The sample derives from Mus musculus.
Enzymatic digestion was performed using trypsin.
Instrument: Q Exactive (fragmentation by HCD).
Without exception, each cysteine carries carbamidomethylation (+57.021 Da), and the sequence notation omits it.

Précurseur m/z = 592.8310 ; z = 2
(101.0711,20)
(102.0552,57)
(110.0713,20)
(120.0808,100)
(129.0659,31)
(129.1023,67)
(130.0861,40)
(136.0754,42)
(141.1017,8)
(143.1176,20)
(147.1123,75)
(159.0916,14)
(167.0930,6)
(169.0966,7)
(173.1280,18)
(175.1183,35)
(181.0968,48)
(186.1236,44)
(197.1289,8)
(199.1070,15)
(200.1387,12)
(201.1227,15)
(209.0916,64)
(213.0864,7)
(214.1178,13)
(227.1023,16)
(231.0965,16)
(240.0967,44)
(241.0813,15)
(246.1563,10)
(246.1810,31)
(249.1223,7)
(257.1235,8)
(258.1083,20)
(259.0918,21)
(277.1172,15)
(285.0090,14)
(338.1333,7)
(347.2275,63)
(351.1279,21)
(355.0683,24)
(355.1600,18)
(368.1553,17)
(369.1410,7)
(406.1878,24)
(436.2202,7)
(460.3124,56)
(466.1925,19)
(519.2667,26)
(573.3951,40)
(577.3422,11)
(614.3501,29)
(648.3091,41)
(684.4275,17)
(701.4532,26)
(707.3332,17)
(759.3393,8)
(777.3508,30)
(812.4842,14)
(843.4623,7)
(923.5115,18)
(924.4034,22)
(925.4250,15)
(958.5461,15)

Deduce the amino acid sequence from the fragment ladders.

The neutral mass is 1183.647 Da for the 2+ precursor at m/z 592.8310.

Starting from water plus a proton (19.018), the y series reads from the C-terminus:
y1 147.1123: +128.0945 = K
y2 246.1810: +99.0687 = V
y3 347.2275: +101.0465 = T
y4 460.3124: +113.0849 = L/I
y5 573.3951: +113.0827 = L/I
y6 701.4532: +128.0581 = Q
y8 958.5461: +257.0929 = a gap consistent with C(+57.02) + P, or E + Q
Interval from the last y ion to the full peptide (MH+): 226.11 = a gap consistent with E + P

Reading, N- to C-terminus: <gap 226.11><gap 257.0929>QLLTVK (unresolved stretches are given as masses). Leu and Ile weigh the same, so both are written L.

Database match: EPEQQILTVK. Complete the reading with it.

The gap of 226.11 is EP, calculated 226.095.
The gap of 257.0929 is EQ, calculated 257.101.
Its calculated mass is 1183.645 Da, and the precursor gives 1183.647.

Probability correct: 99%
Fragment annotation: imm. Q = 101.0711, a1 = 102.0552, y1-H2O = 129.1023, y1-NH3 = 130.0861, y1 = 147.1123, a2 = 199.1070, b2-H2O = 209.0916, b2 = 227.1023, y2 = 246.1810, b3-H2O = 338.1333, y3 = 347.2275, int. PEQ = 355.1600, y4 = 460.3124, b4-H2O = 466.1925, y5 = 573.3951, y6-NH3 = 684.4275, y6 = 701.4532, b6-H2O = 707.3332, y7-NH3 = 812.4842, y8 = 958.5461